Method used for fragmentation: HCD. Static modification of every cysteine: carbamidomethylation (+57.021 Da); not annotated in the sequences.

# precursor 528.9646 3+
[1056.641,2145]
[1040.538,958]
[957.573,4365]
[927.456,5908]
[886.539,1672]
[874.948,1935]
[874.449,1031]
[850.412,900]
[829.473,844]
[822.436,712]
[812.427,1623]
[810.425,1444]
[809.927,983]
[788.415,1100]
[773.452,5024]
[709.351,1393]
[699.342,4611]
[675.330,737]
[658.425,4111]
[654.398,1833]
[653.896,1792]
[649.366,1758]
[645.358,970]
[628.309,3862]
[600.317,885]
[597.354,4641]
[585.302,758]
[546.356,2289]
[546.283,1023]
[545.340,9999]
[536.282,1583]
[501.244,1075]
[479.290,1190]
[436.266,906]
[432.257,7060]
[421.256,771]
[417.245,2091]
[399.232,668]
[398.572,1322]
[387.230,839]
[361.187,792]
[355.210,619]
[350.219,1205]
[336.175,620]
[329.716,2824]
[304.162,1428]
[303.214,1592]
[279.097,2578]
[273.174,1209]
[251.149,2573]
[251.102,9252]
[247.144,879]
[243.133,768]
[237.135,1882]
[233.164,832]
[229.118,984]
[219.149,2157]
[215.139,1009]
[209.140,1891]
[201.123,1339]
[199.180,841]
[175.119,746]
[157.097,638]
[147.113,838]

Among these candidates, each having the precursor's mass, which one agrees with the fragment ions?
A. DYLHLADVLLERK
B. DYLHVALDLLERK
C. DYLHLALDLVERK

Selected: B, DYLHVALDLLERK. Tally of matched b and y ions: 13 for A, 21 for B and 7 for C.

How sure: 99%
Labelled peaks:
| m/z | ion |
|---|---|
| 545.34 | y_4 |
| 251.10 | a_2 |
| 432.26 | y_3 |
| 927.46 | b_8 |
| 773.45 | y_6 |
| 597.35 | y_10 2+ |
| 699.34 | b_6 |
| 957.57 | y_8 |
| 658.43 | y_5 |
| 628.31 | b_5 |
| 329.72 | y_5 2+ |
| 279.10 | b_2 |
| 251.15 | internal LH |
| 1056.64 | y_9 |
| 209.14 | internal HV-CO |
| 237.14 | internal HV |
| 654.40 | y_11 2+ M+1 |
| 653.90 | y_11 2+ |
| 886.54 | y_7 |
| 812.43 | b_7 |
| 303.21 | y_2 |
| 201.12 | internal LD-CO |
| 398.57 | y_10 3+ |
| 273.17 | y_4 2+ |
| 350.22 | internal LHV |
| 479.29 | y_8 2+ |
| 215.14 | internal LE-CO |
| 229.12 | internal LD |
| 1040.54 | b_9 |
| 436.27 | y_11 3+ |
| 600.32 | a_5 |
| 387.23 | y_6 2+ |
| 147.11 | y_1 |
| 421.26 | internal LHVA |
| 243.13 | internal LE |
| 399.23 | internal LER |